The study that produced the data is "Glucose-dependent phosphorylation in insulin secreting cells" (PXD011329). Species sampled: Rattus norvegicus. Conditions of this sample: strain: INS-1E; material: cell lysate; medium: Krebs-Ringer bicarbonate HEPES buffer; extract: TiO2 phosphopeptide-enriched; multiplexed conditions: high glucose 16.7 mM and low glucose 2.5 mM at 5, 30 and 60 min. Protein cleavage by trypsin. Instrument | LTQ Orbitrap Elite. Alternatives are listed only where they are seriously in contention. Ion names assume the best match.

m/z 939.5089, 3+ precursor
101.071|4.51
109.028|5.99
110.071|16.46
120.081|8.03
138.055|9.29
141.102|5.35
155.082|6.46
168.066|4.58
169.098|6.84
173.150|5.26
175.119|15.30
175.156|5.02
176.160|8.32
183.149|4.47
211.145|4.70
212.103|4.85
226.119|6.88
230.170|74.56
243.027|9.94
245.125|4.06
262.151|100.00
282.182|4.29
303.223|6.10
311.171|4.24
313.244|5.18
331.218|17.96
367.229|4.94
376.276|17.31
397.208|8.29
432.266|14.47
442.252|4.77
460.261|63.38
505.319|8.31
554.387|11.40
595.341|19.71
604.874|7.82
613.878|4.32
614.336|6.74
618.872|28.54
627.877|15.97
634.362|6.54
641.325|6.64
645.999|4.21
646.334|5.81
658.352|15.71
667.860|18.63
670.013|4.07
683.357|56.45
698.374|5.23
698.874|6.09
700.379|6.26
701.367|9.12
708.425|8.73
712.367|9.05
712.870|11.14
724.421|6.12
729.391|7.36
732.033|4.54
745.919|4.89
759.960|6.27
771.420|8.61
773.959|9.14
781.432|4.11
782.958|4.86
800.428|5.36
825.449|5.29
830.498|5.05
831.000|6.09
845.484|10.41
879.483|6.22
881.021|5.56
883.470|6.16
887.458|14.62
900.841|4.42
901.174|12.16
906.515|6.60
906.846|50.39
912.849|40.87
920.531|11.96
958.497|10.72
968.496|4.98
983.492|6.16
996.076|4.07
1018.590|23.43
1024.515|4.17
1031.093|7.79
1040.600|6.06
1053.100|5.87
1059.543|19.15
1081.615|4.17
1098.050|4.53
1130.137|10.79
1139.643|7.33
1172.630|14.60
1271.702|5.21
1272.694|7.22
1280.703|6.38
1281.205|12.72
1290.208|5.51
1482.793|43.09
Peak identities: y(1)+ (175.12), y(2)+ (262.15), y(6)+ (658.35), y(7)+ (729.39), y(8)+ (800.43), y(9)+ (887.46), y(10)+ (958.50), y(11)+ (1059.54), y(12)+ (1172.63), y(13)+ (1271.70), y(15)+ (1482.79), y(16)++ (920.53), y(18)++ (1018.59), b(1)+ (331.22), b(2)+ (460.26), b(4)+ (614.34), b(8)++ (667.86), b(12)++ (879.48), y(2)-NH3+ (245.13), y(6)-NH3+ (641.33), y(7)-NH3+ (712.37), y(19)-H3PO4++ (1053.10), y(20)-H3PO4++ (1081.62), y(21)-H3PO4++ (1130.14), b(2)-H2O+ (442.25), b(5)-H3PO4+ (683.36), b(8)-H3PO4++ (618.87), b(10)-H3PO4++ (724.42), b(11)-H3PO4++ (773.96), b(12)-H3PO4++ (830.50), b(13)-H3PO4++ (881.02), b(17)-H3PO4++ (1031.09), a(1)+ (303.22), a(2)+ (432.27), precursor-H3PO4+++ (906.85), int(AP-CO) (141.10), int(PG) (155.08), int(AP) (169.10), int(PL-CO) (183.15), int(PL) (211.15), int(PN) (212.10), int(APL) (282.18), int(PNV) (311.17), int(PLAD) (397.21), int(PVK[TMT6plex]) (554.39), tag ion (230.17), b(12)-H3PO4++ M+1 (831.00)
ID: [TMT6plex]-TEPGS[Phospho]PVK[TMT6plex]PNVLTASAAPLADSR - firm
Formula: C114[13C]8H205N30[15N]2O41P
Calculated mass: 2815.4887 Da
Precursor mass error: +5.7 ppm
Bonds covered: 16 of 22
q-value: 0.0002
Protein's organism: Rattus norvegicus